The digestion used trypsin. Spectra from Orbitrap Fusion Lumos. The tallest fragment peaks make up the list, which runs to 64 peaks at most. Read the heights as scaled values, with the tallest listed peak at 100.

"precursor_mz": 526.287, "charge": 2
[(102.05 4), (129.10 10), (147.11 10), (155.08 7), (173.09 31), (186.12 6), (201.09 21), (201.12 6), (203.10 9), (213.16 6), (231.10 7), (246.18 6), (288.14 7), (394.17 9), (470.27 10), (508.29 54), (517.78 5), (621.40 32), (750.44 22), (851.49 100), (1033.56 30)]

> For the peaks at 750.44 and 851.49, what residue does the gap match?
The match is threonine (T): gap 101.05, residue mass 101.05.

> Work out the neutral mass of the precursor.
1050.559 Da [(m/z − 1.00728) × 2].

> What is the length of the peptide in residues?
It contains 9 residues.

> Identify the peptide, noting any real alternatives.
- AETEYLVVK [99%]

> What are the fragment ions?
102.05 is imm. E, 129.10 is y1-H2O, 147.11 is y1, 173.09 is a2, 201.09 is b2, 203.10 is internal ET-CO, 213.16 is internal LV, 231.10 is internal ET, 246.18 is y2, 517.78 is precursor-NH3²⁺, 621.40 is y5, 750.44 is y6, 851.49 is y7